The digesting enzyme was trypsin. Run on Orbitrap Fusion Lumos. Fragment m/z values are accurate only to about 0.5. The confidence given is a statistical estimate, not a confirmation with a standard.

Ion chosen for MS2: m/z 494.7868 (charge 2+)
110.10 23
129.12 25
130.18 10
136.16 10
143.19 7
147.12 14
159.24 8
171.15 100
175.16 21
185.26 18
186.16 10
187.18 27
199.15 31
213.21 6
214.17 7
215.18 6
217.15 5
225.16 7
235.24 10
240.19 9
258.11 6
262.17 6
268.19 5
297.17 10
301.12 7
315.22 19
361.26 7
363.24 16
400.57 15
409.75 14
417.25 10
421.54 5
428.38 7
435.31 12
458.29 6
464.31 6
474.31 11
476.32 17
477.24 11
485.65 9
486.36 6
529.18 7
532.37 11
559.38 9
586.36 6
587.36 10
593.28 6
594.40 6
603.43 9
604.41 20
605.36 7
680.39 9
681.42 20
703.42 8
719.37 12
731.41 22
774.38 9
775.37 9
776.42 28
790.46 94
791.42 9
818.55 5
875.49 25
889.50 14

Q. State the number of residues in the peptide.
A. Residue count: 9.

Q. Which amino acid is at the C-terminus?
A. Lysine, K.

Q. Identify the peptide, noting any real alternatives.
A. VVSVQLTDK [99%]

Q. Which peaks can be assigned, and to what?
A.
171.15 a2
790.46 y7
199.15 b2
129.12 y1-H2O
604.41 y5
476.32 y4
363.24 y3
889.50 y8
147.12 y1
587.36 y5-NH3
791.42 y7 13C
703.42 y6
605.36 y5 13C
258.11 a3
586.36 y5-H2O
458.29 y4-H2O
262.17 y2
268.19 b3-H2O

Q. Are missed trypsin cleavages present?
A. No.